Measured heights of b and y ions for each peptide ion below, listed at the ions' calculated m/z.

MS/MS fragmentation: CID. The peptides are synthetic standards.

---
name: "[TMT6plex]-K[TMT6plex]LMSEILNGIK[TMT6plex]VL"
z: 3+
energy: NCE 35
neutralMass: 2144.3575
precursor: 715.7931
mzs: [294.218,351.260,416.280,459.796,524.317,580.859,587.428,588.428,614.397,637.401,657.913,694.423,700.512,701.512,722.934,758.534,779.476,779.976,831.553,872.577,918.585,958.104,985.661,1047.627,1098.745,1160.711,1273.795,1314.819]
intensities: [6,11,19,11,100,89,9,51,9,74,6,45,2,17,62,49,19,19,4,64,2,2,38,11,9,11,6,2]
annotation: ["b1^2+","y4^2+","b3^2+","b4^2+","b5^2+","b6^2+","b1","y3","y9^2+","b7^2+","y10^2+","b8^2+","b2","y4","b9^2+","y5","b10^2+","y12^2+","b3","y6","b4","b11^2+","y7","b5","y8","b6","b7","y10"]

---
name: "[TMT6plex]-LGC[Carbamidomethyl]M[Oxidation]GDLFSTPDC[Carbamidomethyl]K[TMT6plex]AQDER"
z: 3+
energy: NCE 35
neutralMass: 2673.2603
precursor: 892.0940
mzs: [304.162,560.306,568.290,674.330,879.390,898.446,992.474,1135.573,1166.514,1186.060,1226.575,1250.600,1347.652,1539.702]
intensities: [35,5,35,15,15,30,5,5,10,100,10,10,10,10]
annotation: ["y2","b3","y7^2+","y9^2+","b6","y13^2+","b7","y7","y18^2+","b17^2+","b9","y8","y9","b12"]

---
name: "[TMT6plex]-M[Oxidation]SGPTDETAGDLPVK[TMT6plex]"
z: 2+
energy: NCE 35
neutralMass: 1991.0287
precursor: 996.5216
mzs: [376.276,377.206,464.238,475.344,521.259,572.397,685.481,687.869,719.360,800.508,834.386,857.529,928.567,1029.614,1064.477,1135.514,1158.657,1192.535,1273.684,1307.562,1420.646,1471.784,1528.806,1615.838,1616.768]
intensities: [17,4,2,2,2,42,100,2,2,3,25,10,6,8,2,5,32,2,4,47,16,4,4,6,8]
annotation: ["y1","b1","b2","y2","b3","y3","y4","y11^2+","b5","y5","b6","y6","y7","y8","b8","b9","y9","b10","y10","b11","b12","y12","y13","y14","b14"]

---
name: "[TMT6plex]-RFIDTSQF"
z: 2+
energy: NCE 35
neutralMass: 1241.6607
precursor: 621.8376
mzs: [294.145,381.177,386.271,431.753,475.269,482.225,533.340,539.298,646.424,761.451,862.498,949.530,1077.589]
intensities: [4,82,5,8,12,4,3,100,7,28,3,8,4]
annotation: ["y2","y3","b1","b5^2+","b6^2+","y4","b2","b7^2+","b3","b4","b5","b6","b7"]

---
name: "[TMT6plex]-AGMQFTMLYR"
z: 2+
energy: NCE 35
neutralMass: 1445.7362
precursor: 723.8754
mzs: [301.207,338.182,342.181,358.229,415.715,451.266,489.269,545.265,582.307,617.328,683.354,764.396,830.423,865.444,958.482,996.484,1089.522,1109.568,1146.543,1272.632]
intensities: [30,8,3,29,9,13,55,3,19,70,27,40,33,69,40,100,21,98,88,50]
annotation: ["b1","y2","y5^2+","b2","y6^2+","y3","b3","y8^2+","y4","b4","y5","b5","y6","b6","y7","b7","y8","b8","y9","b9"]

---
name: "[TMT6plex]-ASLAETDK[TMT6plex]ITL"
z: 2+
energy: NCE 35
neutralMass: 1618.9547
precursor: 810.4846
mzs: [301.207,388.239,501.323,572.361,616.869,637.871,660.385,694.414,701.403,703.492,744.937,818.518,917.478,919.566,1048.609,1119.646,1232.730,1274.736,1319.762]
intensities: [5,7,9,11,2,52,2,87,15,41,100,2,41,13,9,10,4,2,7]
annotation: ["b1","b2","b3","b4","y9^2+","b8^2+","y10^2+","b9^2+","b5","y4","b10^2+","y5","b7","y6","y7","y8","y9","b8","y10"]

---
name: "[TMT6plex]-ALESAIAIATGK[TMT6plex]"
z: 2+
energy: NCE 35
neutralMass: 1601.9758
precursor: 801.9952
mzs: [301.207,376.276,414.291,433.297,530.832,534.345,543.334,595.353,605.382,630.366,651.895,701.403,718.466,789.503,814.487,885.524,902.587,973.624,998.608,1060.656,1069.646,1170.693,1189.699,1227.715,1302.783]
intensities: [25,52,25,37,3,53,49,12,100,33,2,85,56,74,53,83,41,18,37,32,20,5,10,6,7]
annotation: ["b1","y1","b2","y2","y9^2+","y3","b3","y10^2+","y4","b4","y11^2+","b5","y5","y6","b6","b7","y7","y8","b8","y9","b9","b10","y10","b11","y11"]

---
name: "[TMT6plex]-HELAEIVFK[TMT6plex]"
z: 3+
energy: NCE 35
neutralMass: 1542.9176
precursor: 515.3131
mzs: [311.710,368.252,376.276,405.221,461.763,523.344,524.834,584.832,622.413,680.393,735.497,809.435,922.520]
intensities: [3,1,15,12,100,45,6,15,15,1,1,4,6]
annotation: ["y3^2+","y4^2+","y1","b5^2+","b6^2+","y2","y7^2+","b8^2+","y3","b4","y4","b5","b6"]

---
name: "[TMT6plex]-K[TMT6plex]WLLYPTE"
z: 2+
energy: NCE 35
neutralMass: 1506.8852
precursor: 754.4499
mzs: [249.108,346.161,500.341,509.224,581.873,587.428,630.399,680.923,773.507,886.591,999.676,1162.739]
intensities: [3,17,49,9,100,5,5,18,3,9,24,44]
annotation: ["y2","y3","b4^2+","y4","b5^2+","b1","b6^2+","b7^2+","b2","b3","b4","b5"]

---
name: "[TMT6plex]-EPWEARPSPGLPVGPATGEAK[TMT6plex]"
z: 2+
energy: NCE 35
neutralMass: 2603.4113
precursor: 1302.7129
mzs: [376.276,447.313,576.355,633.377,634.874,642.345,734.425,771.387,773.914,805.462,842.425,851.959,902.514,917.523,936.004,959.536,982.044,998.526,1015.039,1058.604,1075.084,1079.560,1115.079,1123.610,1155.657,1182.610,1268.741,1279.663,1336.685,1422.815,1449.769,1606.900,1645.890,1702.911,1763.001,1799.964,1834.038,1871.001,1963.081,1972.049]
intensities: [3,7,1,7,1,2,7,11,3,3,4,1,10,15,1,24,3,11,2,2,2,11,10,100,42,5,5,1,5,19,17,11,10,4,2,2,8,2,1,1]
annotation: ["y1","y2","y3","y4","y11^2+","b3","y5","b4","b12^2+","y6","b5","b14^2+","y7","y17^2+","b16^2+","y8","y18^2+","b6","b18^2+","y9","y19^2+","b19^2+","b20^2+","y20^2+","y10","b8","y11","b9","b10","y13","b11","y15","b13","b14","y16","b15","y17","b16","y18","b17"]

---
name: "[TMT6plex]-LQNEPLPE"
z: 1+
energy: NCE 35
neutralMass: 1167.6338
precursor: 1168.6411
mzs: [343.254,455.250,471.313,585.356,714.398,811.451,826.394,924.535,1021.588]
intensities: [3,1,12,20,89,18,1,100,4]
annotation: ["b1","y4","b2","b3","b4","b5","y7","b6","b7"]

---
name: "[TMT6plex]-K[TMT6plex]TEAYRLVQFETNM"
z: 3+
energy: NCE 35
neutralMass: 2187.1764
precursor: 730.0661
mzs: [365.149,409.263,604.364,641.260,660.906,686.340,688.476,710.440,774.469,848.003,912.525,963.048,1020.070]
intensities: [4,7,11,4,7,14,4,32,46,32,100,61,75]
annotation: ["y3","b3^2+","b6^2+","y5","b7^2+","y11^2+","b2","b8^2+","b9^2+","b10^2+","b11^2+","b12^2+","b13^2+"]